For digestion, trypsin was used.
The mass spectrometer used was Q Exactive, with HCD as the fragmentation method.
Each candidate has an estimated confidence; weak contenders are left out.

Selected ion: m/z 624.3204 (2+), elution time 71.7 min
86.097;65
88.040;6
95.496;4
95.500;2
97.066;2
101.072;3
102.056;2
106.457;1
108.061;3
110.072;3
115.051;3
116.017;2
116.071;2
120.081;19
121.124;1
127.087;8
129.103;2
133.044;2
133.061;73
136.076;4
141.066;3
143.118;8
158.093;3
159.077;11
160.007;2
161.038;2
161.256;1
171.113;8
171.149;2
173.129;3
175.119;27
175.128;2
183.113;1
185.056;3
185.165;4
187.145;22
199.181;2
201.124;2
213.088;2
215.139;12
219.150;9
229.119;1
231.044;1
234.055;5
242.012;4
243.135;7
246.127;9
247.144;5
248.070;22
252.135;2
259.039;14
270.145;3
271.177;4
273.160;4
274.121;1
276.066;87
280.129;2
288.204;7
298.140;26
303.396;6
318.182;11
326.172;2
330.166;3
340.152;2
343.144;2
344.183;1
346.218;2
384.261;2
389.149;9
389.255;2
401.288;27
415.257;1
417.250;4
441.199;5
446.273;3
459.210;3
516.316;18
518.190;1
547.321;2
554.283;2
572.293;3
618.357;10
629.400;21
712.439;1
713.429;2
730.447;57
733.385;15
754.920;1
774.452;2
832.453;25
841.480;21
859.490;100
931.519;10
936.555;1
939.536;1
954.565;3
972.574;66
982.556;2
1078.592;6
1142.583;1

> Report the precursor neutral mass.
The calculation (m/z − 1.00728) × 2 returns 1246.626 Da.

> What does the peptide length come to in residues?
Residues: 10.

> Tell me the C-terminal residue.
Arginine, i.e. R.

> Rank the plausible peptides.
DC(cam)IETLDIIR
Probability correct: 99%
Other possibilities: n/a

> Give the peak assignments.
86.097 imm L/I
88.040 a1
102.056 imm E
133.044 imm C(cam)
158.093 y1-NH3
175.119 y1
187.145 int TL-CO
201.124 int LD-CO
215.139 int TL
229.119 int LD
243.135 int IE
246.127 int C(cam)I-CO
248.070 a2
271.177 y2-NH3
274.121 int C(cam)I
276.066 b2
288.204 y2
326.172 int IET-H2O
330.166 int TLD
344.183 int IET
384.261 y3-NH3
389.149 b3
401.288 y3
459.210 int ETLD
516.316 y4
518.190 b4
629.400 y5
712.439 y6-H2O
730.447 y6
841.480 y7-H2O
859.490 y7
954.565 y8-H2O
972.574 y8
Another precursor seems to contribute: AVFVVDATGTIR, charge 2, m/z 624.85; its peaks: b2 171.113, b3 318.182, b4 417.250, y4 446.273, y5 547.321, y6 618.357, y7 733.385, y8 832.453, y9 931.519, y10 1078.592